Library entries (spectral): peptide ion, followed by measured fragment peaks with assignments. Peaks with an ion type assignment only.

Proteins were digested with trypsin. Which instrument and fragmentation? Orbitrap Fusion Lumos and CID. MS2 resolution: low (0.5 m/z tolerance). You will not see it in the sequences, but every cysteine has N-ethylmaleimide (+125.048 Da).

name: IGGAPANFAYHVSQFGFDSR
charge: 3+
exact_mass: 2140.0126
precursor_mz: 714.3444
Mz: [299.1,643.2,837.7,921.9,926.2,940.4,943.1,957.4,986.0,1014.4]
h: [4,3,4,100,4,9,2,3,19,21]
annotation: ["b4","b13^2+","y14^2+","y16^2+","y8-17","b18^2+","y8","y17^2+","y18^2+","y19^2+"]
Confidence: 99%

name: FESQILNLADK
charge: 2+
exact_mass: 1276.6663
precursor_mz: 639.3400
Mz: [249.2,262.2,277.0,333.2,492.1,501.1,560.0,587.1,605.1,630.2,673.2,718.1,786.3,914.4,1001.4,1016.4,1131.5]
h: [15,14,26,13,20,19,43,12,36,70,72,15,39,14,100,26,10]
annotation: ["a2","y2","b2","y3","b4","y9^2+","y5","b5-18","b5","p-18^2+","y6","b6","y7","y8","y9","b9","b10"]
Confidence: 99%